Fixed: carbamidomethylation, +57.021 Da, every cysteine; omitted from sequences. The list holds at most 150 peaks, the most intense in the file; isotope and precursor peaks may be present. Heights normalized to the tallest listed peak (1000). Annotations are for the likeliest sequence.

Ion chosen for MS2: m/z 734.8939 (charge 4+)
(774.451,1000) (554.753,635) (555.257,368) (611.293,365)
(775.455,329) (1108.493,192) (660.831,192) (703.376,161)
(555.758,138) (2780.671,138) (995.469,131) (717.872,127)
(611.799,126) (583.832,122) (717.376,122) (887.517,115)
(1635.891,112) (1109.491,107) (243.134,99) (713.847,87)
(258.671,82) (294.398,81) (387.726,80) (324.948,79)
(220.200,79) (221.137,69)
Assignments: y6 774.451; y6++ 387.726; y7 +L 887.517; b10 1108.493; b10++ 554.753; b11++ +I 611.293; b12++ +V 660.831; b13++ +L 717.376; EL internal 243.134; b10++ isotope 555.257; b10++ 2nd isotope 555.758; b11++ isotope 611.799; b13++ isotope 717.872; y6 isotope 775.455; b10 isotope 1109.491
Candidates, best first:
- RHGGDEDLLDIVLVPGAYELPFILER	long shot, 35%
- RHGGDEDLLDLVLVPGAYELPFILER	long shot, 25%
- another sequence or form	toss-up, 40%

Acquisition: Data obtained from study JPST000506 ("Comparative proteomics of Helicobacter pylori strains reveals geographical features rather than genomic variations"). The protease here was trypsin.